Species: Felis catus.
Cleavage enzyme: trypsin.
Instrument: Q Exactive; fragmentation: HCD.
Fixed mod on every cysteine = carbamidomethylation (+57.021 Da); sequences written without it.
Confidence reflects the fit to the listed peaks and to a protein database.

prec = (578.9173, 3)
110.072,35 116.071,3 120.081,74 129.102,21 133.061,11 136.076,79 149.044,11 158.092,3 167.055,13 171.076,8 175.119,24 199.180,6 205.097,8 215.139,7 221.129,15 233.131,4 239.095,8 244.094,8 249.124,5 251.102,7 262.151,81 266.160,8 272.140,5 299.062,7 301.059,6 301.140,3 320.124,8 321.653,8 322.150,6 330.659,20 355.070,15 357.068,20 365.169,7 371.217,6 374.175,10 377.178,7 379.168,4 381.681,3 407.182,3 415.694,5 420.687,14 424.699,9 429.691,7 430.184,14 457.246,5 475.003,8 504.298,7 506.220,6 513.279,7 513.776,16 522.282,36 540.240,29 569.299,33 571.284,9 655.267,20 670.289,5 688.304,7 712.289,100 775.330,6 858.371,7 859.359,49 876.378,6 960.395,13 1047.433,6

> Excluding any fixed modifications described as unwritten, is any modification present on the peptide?
No, nothing to report.

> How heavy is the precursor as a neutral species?
That works out to 1733.730 Da: (m/z − 1.00728) × 3.

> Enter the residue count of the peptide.
It contains 15 residues.

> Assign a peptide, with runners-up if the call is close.
HKDGSYSTFGDYDSR, probability 0.99

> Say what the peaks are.
y1 +R 175.12, y2 +S 262.15, y3 +D 377.18, y4 +Y 540.24, y5 +D 655.27, y6 +G 712.29, y7 +F 859.36, y7++ 430.18, y8 +T 960.40, y9 +S 1047.43, b2 +HK 266.16, b6 688.30, b7 +S 775.33, b8 +T 876.38, y1-NH3 158.09, b6-H2O 670.29, b7-H2O++ 379.17, b8-H2O 858.37, b8-H2O++ 429.69, internal FG 205.10, internal TF-CO 221.13, internal TF 249.12, internal SY 251.10, internal FGD 320.12, Imm-H 110.07, Imm-F 120.08, Imm-Y 136.08

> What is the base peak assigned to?
m/z 712.289 is labelled y6, which refers to the last 6 residues (GDYDSR), charge 1+.

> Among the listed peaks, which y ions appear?
y1, y2, y3, y4, y5, y6, y7, y8 and y9.

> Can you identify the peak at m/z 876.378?
The peak at m/z 876.378 is assigned to b8, which represents the first 8 residues (HKDGSYST), charge 1+.

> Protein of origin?
Pregnancy zone protein-like (PZP, A0ABI7YCX2), residues 1027 to 1041.